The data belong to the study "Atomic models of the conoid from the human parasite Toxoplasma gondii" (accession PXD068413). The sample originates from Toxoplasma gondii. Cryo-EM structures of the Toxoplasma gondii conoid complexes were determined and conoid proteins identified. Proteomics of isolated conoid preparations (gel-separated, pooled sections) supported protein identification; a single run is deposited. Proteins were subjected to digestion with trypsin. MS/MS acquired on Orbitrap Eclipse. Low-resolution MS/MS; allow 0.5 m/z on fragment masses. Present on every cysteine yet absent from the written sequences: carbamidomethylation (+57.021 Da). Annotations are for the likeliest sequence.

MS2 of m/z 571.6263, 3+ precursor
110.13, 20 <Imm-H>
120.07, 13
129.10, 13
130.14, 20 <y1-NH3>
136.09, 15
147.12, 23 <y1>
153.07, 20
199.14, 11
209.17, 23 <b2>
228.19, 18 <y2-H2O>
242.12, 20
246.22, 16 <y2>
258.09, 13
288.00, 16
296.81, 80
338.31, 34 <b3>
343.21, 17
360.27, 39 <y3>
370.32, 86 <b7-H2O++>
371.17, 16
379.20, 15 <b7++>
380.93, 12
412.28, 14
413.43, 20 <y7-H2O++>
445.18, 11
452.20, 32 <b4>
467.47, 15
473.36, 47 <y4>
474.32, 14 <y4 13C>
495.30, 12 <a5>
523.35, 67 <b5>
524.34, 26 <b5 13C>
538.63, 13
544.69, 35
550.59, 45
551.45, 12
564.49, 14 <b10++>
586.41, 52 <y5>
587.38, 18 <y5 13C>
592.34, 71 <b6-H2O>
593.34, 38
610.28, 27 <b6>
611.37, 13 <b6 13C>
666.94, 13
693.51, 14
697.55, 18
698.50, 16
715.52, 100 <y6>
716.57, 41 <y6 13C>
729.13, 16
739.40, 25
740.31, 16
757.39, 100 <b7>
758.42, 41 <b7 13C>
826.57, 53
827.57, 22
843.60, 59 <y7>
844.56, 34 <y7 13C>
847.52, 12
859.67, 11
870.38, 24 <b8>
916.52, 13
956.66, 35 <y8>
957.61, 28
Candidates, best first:
1. HAENASM(ox)LQELLNVK (almost certain, 99%)
PTMs: oxidation on M7
Formula: C72H121N21O25S
Theoretical neutral mass: 1711.8563 Da
Error: +0.4 ppm
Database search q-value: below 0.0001
From protein: Uncharacterized protein (TGME49_274120, S8GJQ7)
Order not fixed by the main ion series: H1-A2